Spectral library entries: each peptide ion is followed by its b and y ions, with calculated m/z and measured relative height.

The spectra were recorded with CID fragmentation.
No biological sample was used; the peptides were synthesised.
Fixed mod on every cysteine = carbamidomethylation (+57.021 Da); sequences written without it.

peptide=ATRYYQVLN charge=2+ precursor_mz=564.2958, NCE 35
995.531; 55 (b8)
882.447; 47 (b7)
799.398; 2 (y6)
783.378; 13 (b6)
655.320; 7 (b5)
636.335; 2 (y5)
528.777; 3 (y8 2+)
498.269; 100 (b8 2+)
492.257; 3 (b4)
478.253; 2 (y7 2+)
473.272; 6 (y4)
441.727; 21 (b7 2+)
392.193; 1 (b6 2+)
345.213; 4 (y3)
329.193; 2 (b3)
246.632; 1 (b4 2+)
246.145; 14 (y2)

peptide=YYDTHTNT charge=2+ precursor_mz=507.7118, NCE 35
895.358; 15 (b7)
851.353; 12 (y7)
781.315; 4 (b6)
688.290; 100 (y6)
680.267; 5 (b5)
573.263; 12 (y5)
543.209; 4 (b4)
472.215; 8 (y4)
448.183; 32 (b7 2+)
442.161; 11 (b3)
426.180; 7 (y7 2+)
391.161; 17 (b6 2+)
335.156; 1 (y3)
327.134; 39 (b2)
234.108; 1 (y2)

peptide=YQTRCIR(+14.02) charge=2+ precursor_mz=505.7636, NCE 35
822.393; 100 (b6)
719.398; 8 (y5)
709.309; 27 (b5)
618.350; 6 (y4)
549.278; 24 (b4)
462.249; 48 (y3)
424.232; 21 (y6 2+)
411.700; 4 (b6 2+)
393.177; 6 (b3)
360.203; 22 (y5 2+)
355.158; 3 (b5 2+)
309.679; 11 (y4 2+)
302.219; 19 (y2)
292.129; 51 (b2)
275.143; 28 (b4 2+)
189.135; 69 (y1)

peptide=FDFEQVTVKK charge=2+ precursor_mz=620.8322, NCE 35
1094.552; 2 (b9)
1093.589; 3 (y9)
978.562; 18 (y8)
966.457; 4 (b8)
867.388; 3 (b7)
831.493; 20 (y7)
766.341; 6 (b6)
702.451; 25 (y6)
667.272; 5 (b5)
574.392; 15 (y5)
547.298; 22 (y9 2+)
539.214; 8 (b4)
489.785; 100 (y8 2+)
475.324; 21 (y4)
416.250; 2 (y7 2+)
410.171; 6 (b3)
374.276; 5 (y3)
275.208; 7 (y2)
263.103; 11 (b2)

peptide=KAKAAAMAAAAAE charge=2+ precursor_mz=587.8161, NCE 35
1046.530; 5 (y12)
1027.572; 10 (b12)
975.493; 1 (y11)
956.535; 28 (b11)
885.497; 26 (b10)
847.398; 2 (y10)
814.460; 22 (b9)
743.423; 21 (b8)
705.324; 2 (y8)
672.386; 17 (b7)
634.286; 3 (y7)
541.346; 19 (b6)
523.769; 19 (y12 2+)
514.289; 100 (b12 2+)
503.246; 17 (y6)
488.250; 5 (y11 2+)
478.771; 89 (b11 2+)
470.309; 14 (b5)
443.252; 41 (b10 2+)
432.209; 5 (y5)
407.734; 18 (b9 2+)
399.271; 4 (b4)
372.215; 3 (b8 2+)
361.172; 8 (y4)
336.697; 1 (b7 2+)
328.234; 3 (b3)
290.135; 6 (y3)
271.176; 2 (b6 2+)
219.098; 11 (y2)
200.139; 2 (b2)

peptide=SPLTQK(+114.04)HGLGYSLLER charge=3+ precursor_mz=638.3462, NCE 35
1144.611; 2 (y10)
1076.585; 1 (b9)
1007.552; 14 (y9)
963.501; 2 (b8)
950.531; 6 (y8)
913.500; 4 (y15 2+)
906.479; 4 (b7)
869.960; 7 (b15 2+)
864.973; 38 (y14 2+)
837.446; 39 (y7)
808.431; 100 (y13 2+)
805.438; 14 (b14 2+)
780.425; 16 (y6)
769.420; 8 (b6)
757.907; 21 (y12 2+)
748.896; 13 (b13 2+)
693.878; 16 (y11 2+)
692.354; 8 (b12 2+)
648.838; 7 (b11 2+)
617.362; 52 (y5)
572.809; 17 (y10 2+)
567.307; 16 (b10 2+)
538.796; 24 (b9 2+)
530.330; 18 (y4)
527.282; 7 (b5)
504.280; 3 (y9 2+)
482.254; 6 (b8 2+)
475.769; 3 (y8 2+)
453.743; 10 (b7 2+)
419.227; 2 (y7 2+)
417.246; 8 (y3)
399.224; 5 (b4)
390.716; 4 (y6 2+)
385.214; 2 (b6 2+)
304.162; 3 (y2)
298.176; 8 (b3)
185.092; 2 (b2)

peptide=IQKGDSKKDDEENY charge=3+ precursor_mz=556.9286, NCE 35
912.358; 2 (y7)
778.347; 5 (y13 2+)
757.420; 2 (b7)
744.352; 100 (b13 2+)
714.318; 43 (y12 2+)
687.331; 31 (b12 2+)
669.236; 3 (y5)
650.270; 9 (y11 2+)
629.325; 6 (b6)
622.810; 10 (b11 2+)
621.760; 2 (y10 2+)
564.246; 1 (y9 2+)
542.293; 89 (b5)
520.730; 3 (y8 2+)
500.775; 4 (b9 2+)
443.261; 4 (b8 2+)
425.167; 1 (y3)
296.124; 3 (y2)
242.150; 8 (b2)
182.081; 11 (y1)

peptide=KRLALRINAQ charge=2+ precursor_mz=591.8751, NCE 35
1054.648; 9 (y9)
1036.674; 28 (b9)
898.547; 78 (y8)
851.594; 6 (b7)
785.463; 22 (y7)
738.510; 9 (b6)
714.426; 9 (y6)
601.342; 6 (y5)
582.409; 12 (b5)
527.828; 100 (y9 2+)
518.841; 50 (b9 2+)
483.322; 31 (b8 2+)
469.325; 12 (b4)
449.777; 6 (y8 2+)
445.241; 3 (y4)
426.301; 9 (b7 2+)
398.287; 3 (b3)
369.758; 19 (b6 2+)
357.716; 25 (y6 2+)
332.156; 6 (y3)
285.203; 12 (b2)
218.114; 6 (y2)

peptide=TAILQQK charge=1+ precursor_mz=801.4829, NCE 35
700.435; 3 (y6)
655.377; 41 (b6)
629.398; 45 (y5)
527.319; 100 (b5)
516.314; 66 (y4)
403.230; 18 (y3)
399.260; 20 (b4)
286.176; 24 (b3)
275.171; 20 (y2)

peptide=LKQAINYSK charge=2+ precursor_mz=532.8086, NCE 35
918.504; 36 (b8)
831.472; 26 (b7)
823.431; 100 (y7)
695.372; 77 (y6)
668.409; 21 (b6)
624.335; 30 (y5)
554.366; 22 (b5)
511.251; 49 (y4)
476.267; 13 (y8 2+)
459.756; 10 (b8 2+)
441.282; 15 (b4)
416.240; 6 (b7 2+)
412.219; 4 (y7 2+)
397.208; 19 (y3)
370.245; 11 (b3)
348.190; 3 (y6 2+)
334.708; 9 (b6 2+)
277.687; 2 (b5 2+)
242.186; 20 (b2)
234.145; 19 (y2)
221.145; 4 (b4 2+)